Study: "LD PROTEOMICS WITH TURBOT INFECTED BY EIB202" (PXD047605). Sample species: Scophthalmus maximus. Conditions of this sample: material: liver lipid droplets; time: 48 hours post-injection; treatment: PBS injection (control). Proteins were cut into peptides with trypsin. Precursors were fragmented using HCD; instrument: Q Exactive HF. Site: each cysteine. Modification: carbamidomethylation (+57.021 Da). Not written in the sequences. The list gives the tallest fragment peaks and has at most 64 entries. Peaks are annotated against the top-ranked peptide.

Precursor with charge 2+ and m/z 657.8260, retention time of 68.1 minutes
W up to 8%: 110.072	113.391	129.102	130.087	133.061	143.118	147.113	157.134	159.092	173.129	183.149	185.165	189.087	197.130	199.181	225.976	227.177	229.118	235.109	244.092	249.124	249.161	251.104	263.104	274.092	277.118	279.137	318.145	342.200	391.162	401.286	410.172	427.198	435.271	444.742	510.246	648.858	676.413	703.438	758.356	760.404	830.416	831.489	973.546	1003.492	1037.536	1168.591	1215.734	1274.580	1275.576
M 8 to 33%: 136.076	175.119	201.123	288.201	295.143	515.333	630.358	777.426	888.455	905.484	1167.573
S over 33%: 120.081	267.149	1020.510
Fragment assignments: 175.119 -> y1+ +R; 288.201 -> y2+ +L; 401.286 -> y3+ +L; 515.333 -> y4+ +N; 630.358 -> y5+ +D; 777.426 -> y6+ +F; 905.484 -> y7+ +Q; 1020.510 -> y8+ +D; 1167.573 -> y9+ +F; 295.143 -> b2+ +FF; 410.172 -> b3+ +D; 760.404 -> y6-NH3+; 888.455 -> y7-NH3+; 1003.492 -> y8-NH3+; 267.149 -> a2+; 199.181 -> LL-CO internal; 227.177 -> LL internal; 235.109 -> FD-CO internal; 244.092 -> DQ internal; 263.104 -> FD internal; 391.162 -> FDQ internal; 120.081 -> imm. F
Sequences that fit: {"FFDQFDNLLR": "99%"}
Modifications: none; Theoretical neutral mass: 1313.6404 Da; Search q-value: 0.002; Peptide ends: one end was not made by the enzyme; Residues whose order the peaks leave open: none